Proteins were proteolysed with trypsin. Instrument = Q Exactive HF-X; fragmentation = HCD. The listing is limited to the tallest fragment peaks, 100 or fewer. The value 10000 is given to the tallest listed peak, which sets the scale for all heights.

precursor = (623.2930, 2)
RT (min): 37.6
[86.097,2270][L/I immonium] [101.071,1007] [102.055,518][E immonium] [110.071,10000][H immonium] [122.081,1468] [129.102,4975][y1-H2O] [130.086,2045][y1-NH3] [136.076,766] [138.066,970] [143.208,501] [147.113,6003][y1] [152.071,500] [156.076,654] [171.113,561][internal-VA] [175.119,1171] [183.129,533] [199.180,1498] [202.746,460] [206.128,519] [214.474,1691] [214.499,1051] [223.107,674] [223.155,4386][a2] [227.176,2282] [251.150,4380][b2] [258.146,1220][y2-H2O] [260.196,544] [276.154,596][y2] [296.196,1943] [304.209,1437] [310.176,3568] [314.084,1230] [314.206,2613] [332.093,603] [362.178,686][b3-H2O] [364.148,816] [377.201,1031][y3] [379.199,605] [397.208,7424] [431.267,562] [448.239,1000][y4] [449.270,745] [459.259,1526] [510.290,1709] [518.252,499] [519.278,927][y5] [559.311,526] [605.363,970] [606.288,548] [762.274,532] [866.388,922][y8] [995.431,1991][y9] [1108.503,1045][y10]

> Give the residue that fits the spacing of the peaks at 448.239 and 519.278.
For a gap of 71.039, the match is alanine (A), with residue mass 71.037.

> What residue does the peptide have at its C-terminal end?
Lysine [K].

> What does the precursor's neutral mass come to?
1244.571 Da [(m/z − 1.00728) × 2].

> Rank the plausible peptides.
1. HLEC(+58.01)SVAATEK	firm, 99%